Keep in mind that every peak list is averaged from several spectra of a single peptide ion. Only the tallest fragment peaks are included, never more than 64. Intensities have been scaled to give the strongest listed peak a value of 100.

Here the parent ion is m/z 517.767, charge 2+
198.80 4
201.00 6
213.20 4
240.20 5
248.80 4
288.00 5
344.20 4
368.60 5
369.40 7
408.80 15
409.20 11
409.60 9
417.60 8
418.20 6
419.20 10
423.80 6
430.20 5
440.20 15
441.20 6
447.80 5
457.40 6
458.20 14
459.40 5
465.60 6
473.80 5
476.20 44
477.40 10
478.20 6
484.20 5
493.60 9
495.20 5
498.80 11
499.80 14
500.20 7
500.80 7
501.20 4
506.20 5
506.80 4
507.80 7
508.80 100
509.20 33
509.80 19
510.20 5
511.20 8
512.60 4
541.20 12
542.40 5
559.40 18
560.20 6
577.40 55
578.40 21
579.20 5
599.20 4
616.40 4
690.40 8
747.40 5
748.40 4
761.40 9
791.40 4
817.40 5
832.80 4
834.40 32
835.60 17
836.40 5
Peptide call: AESGLTGPFR (prob. 99%)
Elemental formula: C45H71N13O15
Monoisotopic mass: 1033.5193 Da
Cleavages seen: 6 of 9
Ions assigned: 201.00 is b2, 288.00 is b3, 408.80 is y8-H2O^2, 419.20 is y3, 430.20 is a5, 440.20 is b5-H2O, 441.20 is b5-H2O isotope, 458.20 is b5 or y4-H2O, 476.20 is y4, 477.40 is y4 isotope, 508.80 is precursor-H2O^2, 541.20 is b6-H2O, 577.40 is y5, 578.40 is y5 isotope, 616.40 is b7, 690.40 is y6, 747.40 is y7, 817.40 is y8-NH3, 834.40 is y8, 835.60 is y8 isotope

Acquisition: Organism: Danio rerio. These are CID spectra. Expect fragment mass errors of up to 0.5 m/z.